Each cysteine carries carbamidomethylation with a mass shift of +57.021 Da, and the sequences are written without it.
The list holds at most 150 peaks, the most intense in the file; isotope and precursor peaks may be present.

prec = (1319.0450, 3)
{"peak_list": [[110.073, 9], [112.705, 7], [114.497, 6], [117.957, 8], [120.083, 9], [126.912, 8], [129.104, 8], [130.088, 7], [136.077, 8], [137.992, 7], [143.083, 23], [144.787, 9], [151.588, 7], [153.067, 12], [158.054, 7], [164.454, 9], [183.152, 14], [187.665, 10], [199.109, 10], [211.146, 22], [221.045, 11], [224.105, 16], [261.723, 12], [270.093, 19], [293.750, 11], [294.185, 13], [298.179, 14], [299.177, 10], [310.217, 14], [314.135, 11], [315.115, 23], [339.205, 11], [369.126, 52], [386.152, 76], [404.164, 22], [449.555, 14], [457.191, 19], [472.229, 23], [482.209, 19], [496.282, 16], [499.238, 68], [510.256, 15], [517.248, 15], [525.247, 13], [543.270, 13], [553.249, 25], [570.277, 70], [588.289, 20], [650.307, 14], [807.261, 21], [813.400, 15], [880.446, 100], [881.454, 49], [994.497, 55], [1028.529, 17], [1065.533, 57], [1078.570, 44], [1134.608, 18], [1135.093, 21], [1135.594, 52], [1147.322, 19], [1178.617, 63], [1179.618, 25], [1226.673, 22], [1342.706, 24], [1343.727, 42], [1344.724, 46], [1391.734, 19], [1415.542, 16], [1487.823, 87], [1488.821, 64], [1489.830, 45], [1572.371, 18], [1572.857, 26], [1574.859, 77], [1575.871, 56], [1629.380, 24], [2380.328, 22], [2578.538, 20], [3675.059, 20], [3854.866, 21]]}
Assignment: SMGGAIAILTAAERPGHFAGM[Oxidation]VLISPLVLANPESATTFK
Confidence: probable
Modifications: oxidation on M21; Mass error: +9.7 ppm; Bond coverage: 13 of 38; Organism: Homo sapiens
Identified fragments:
mz,ion
110.073,imm H
120.083,imm F
129.104,y1-H2O
130.088,y1-NH3
143.083,internal-AA
183.152,internal-PL-CO
211.146,internal-PL
294.185,y2
298.179,internal-ISP
310.217,internal-PLV
315.115,b4-H2O
386.152,b5-H2O
404.164,b5
496.282,y4
499.238,b6-H2O
517.248,b6
570.277,b7-H2O
588.289,b7
880.446,y8
881.454,y8 13C
994.497,y9
1028.529,b21++
1065.533,y10
1134.608,b23++
1178.617,y11
1179.618,y11 13C
1487.823,y14
1488.821,y14 13C
1489.830,y14 13C2
1574.859,y15
1575.871,y15 13C

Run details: The sample was taken from Homo sapiens. Fragmentation was carried out by HCD.